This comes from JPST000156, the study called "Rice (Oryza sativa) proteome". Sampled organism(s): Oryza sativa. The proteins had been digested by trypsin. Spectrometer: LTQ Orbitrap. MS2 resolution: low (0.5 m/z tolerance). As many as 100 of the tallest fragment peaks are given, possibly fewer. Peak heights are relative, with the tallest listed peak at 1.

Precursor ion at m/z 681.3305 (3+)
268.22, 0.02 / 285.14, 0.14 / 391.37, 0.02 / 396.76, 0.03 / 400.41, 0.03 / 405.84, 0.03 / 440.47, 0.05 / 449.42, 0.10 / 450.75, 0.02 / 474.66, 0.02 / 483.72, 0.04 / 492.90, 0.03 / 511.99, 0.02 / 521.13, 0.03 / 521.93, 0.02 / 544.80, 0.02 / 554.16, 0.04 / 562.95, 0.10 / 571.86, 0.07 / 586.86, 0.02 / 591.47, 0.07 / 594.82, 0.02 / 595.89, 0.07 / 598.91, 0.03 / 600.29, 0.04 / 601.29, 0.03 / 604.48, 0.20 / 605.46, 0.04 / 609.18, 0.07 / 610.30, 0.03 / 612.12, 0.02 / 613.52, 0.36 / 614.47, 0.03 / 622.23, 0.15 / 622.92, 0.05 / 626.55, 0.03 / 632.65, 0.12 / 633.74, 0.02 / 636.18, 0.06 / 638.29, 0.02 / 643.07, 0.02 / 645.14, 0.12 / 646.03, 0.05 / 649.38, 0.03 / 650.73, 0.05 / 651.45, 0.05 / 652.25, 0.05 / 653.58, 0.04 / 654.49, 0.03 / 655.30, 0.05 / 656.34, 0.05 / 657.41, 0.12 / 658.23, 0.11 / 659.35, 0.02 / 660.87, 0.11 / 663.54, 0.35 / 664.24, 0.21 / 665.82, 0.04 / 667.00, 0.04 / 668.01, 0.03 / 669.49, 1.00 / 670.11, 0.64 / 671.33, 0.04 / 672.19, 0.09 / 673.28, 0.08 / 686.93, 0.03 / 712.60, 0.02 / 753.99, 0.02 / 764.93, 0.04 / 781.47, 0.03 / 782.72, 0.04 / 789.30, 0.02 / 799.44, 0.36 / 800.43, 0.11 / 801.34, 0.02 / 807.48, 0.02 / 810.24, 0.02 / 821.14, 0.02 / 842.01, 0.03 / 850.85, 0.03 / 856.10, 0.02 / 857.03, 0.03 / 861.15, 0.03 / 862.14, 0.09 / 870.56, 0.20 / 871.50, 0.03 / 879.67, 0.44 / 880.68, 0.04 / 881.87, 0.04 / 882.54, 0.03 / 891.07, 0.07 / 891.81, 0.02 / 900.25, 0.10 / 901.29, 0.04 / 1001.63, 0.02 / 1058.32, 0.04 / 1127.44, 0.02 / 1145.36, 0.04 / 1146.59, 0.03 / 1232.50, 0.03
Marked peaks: 285.14 b_2 | 449.42 b_8^2 | 450.75 y_10^2 | 562.95 b_11-18^2 | 613.52 b_12-18^2 | 622.23 b_12^2 | 632.65 y_20^3 or b_20^3 | 655.30 b_6-18 | 753.99 y_16^2 | 799.44 y_9 | 800.43 y_9 13C | 870.56 y_19-18^2 | 879.67 y_19^2 | 900.25 b_19^2 or y_10 | 1001.63 y_11 | 1232.50 y_14
Interpretation: FHGHGHHSSGTTPTGAAASPK
Confidence: confident, 99%
Mods: none | Formula: C87H128N30O28 | Precursor error: +8.9 ppm | Cleavages seen: 7 of 20 | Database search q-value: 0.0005 | Observed mass: 2040.970 Da | Order taken from the database: F1-H2, G3-G5, S9-G10, P13-K21